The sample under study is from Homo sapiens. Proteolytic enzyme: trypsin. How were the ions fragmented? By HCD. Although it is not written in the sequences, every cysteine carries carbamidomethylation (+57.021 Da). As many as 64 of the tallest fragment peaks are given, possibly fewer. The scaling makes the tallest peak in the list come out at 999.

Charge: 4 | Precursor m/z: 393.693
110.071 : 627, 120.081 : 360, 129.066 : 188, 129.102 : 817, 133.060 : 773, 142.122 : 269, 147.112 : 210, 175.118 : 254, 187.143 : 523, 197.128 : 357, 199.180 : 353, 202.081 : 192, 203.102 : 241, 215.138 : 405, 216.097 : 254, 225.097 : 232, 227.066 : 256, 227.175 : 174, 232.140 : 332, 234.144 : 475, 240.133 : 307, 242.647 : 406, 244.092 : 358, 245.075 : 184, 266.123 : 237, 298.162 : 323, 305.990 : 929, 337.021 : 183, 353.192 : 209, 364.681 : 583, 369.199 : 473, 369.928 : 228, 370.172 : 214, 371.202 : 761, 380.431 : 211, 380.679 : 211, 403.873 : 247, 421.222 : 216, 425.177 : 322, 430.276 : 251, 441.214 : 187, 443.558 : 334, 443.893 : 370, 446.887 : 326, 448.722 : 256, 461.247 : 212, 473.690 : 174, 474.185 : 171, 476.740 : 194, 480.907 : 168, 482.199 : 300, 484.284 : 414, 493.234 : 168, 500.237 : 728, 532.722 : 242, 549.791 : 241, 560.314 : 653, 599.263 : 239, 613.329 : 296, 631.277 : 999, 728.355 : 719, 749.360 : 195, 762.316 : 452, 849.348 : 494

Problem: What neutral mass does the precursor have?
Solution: Neutral mass = 4 × (m/z − 1.00728) = 1570.743 Da.

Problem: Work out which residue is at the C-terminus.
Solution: K (lysine).

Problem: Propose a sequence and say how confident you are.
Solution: {"DQTEKEIDEIHSK": 0.99}

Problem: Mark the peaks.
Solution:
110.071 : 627 [H immonium], 120.081 : 360 [none], 129.066 : 188 [none], 129.102 : 817 [y1-H2O], 133.060 : 773 [none], 142.122 : 269 [none], 147.112 : 210 [y1], 175.118 : 254 [none], 187.143 : 523 [none], 197.128 : 357 [none], 199.180 : 353 [none], 202.081 : 192 [none], 203.102 : 241 [none], 215.138 : 405 [none], 216.097 : 254 [a2], 225.097 : 232 [none], 227.066 : 256 [b2-NH3], 227.175 : 174 [none], 232.140 : 332 [none], 234.144 : 475 [y2], 240.133 : 307 [none], 242.647 : 406 [y4^2], 244.092 : 358 [b2], 245.075 : 184 [none], 266.123 : 237 [none], 298.162 : 323 [y5-H2O^2], 305.990 : 929 [none], 337.021 : 183 [none], 353.192 : 209 [y3-H2O], 364.681 : 583 [y6^2], 369.199 : 473 [none], 369.928 : 228 [none], 370.172 : 214 [none], 371.202 : 761 [y3], 380.431 : 211 [none], 380.679 : 211 [none], 403.873 : 247 [none], 421.222 : 216 [y7^2], 425.177 : 322 [none], 430.276 : 251 [none], 441.214 : 187 [none], 443.558 : 334 [y11^3], 443.893 : 370 [y11^3 isotope], 446.887 : 326 [none], 448.722 : 256 [none], 461.247 : 212 [none], 473.690 : 174 [none], 474.185 : 171 [b4], 476.740 : 194 [y8-H2O^2], 480.907 : 168 [none], 482.199 : 300 [none], 484.284 : 414 [y4], 493.234 : 168 [none], 500.237 : 728 [none], 532.722 : 242 [none], 549.791 : 241 [y9^2], 560.314 : 653 [none], 599.263 : 239 [none], 613.329 : 296 [y5], 631.277 : 999 [none], 728.355 : 719 [y6], 749.360 : 195 [none], 762.316 : 452 [none], 849.348 : 494 [none]

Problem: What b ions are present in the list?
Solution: b2 and b4.

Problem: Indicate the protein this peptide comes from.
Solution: E3 ubiquitin-protein ligase RAD18 (RAD18, Q9NS91), residues 329 to 341.

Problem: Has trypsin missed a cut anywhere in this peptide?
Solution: Yes, 1: after K5.

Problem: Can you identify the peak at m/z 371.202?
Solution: Ion y3 is the peak at m/z 371.202: the last 3 residues (HSK), charge 1+.